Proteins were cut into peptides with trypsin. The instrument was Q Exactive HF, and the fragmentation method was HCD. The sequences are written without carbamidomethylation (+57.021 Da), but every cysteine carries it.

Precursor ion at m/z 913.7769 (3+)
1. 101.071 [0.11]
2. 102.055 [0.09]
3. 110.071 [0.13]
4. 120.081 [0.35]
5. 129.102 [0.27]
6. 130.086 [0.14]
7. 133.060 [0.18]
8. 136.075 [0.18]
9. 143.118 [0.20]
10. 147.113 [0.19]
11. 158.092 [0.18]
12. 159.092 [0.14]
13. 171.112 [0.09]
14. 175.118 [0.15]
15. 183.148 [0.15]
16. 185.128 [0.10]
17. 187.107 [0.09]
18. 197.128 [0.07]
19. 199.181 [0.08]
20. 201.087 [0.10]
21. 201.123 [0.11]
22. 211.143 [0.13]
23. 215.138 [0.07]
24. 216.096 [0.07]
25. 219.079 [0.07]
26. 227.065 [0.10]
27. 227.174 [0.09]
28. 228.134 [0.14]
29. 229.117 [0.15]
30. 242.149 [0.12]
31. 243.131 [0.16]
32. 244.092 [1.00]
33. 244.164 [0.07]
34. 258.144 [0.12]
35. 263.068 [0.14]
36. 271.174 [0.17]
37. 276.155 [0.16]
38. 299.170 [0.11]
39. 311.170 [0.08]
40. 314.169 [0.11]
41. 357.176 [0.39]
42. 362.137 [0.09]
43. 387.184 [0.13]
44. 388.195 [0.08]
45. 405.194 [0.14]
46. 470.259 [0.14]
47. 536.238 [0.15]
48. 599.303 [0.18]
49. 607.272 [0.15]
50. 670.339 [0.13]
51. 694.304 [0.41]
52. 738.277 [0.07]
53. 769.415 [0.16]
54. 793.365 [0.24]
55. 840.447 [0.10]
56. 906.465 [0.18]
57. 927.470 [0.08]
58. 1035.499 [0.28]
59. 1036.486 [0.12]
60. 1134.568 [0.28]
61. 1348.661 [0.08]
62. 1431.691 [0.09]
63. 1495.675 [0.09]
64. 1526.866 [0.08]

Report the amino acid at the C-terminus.
Lysine, K.

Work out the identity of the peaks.
244.092: b_2
694.304: y_6
357.176: b_3
1134.568: y_10
1035.499: y_9
129.102: y_1-H2O
793.365: y_7
143.118: int(AV-CO)
147.113: y_1
906.465: y_8
599.303: b_5
769.415: b_7
276.155: y_2
243.131: int(LE)
229.117: int(VE)
607.272: y_5
536.238: y_4
470.259: b_4
130.086: y_1-NH3
263.068: int(M[+15.9949]D)
405.194: y_3
387.184: y_3-H2O
670.339: b_6
242.149: int(QI)
258.144: y_2-H2O
201.123: int(VE-CO)
101.071: Imm-Q
314.169: int(LEA)
840.447: b_8
201.087: int(EA)
227.065: b_2-NH3
227.174: int(IL)
1431.691: y_13-CH4SO
362.137: int(VM[+15.9949]D)
102.055: Imm-E
187.107: int(SV)
171.112: int(AV)
199.181: int(IL-CO)
1348.661: y_12
215.138: int(LE-CO)
219.079: int(AM[+15.9949])
216.096: a_2

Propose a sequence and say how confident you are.
DQILEAVAAM[+15.9949]SVM[+15.9949]DVVELVSAMEEK [very high]

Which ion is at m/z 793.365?
m/z 793.365 is identified as y_7, representing the last 7 residues (VSAMEEK), charge 1+.

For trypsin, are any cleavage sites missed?
Count: 0.

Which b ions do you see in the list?
b2, b3, b4, b5, b6, b7 and b8.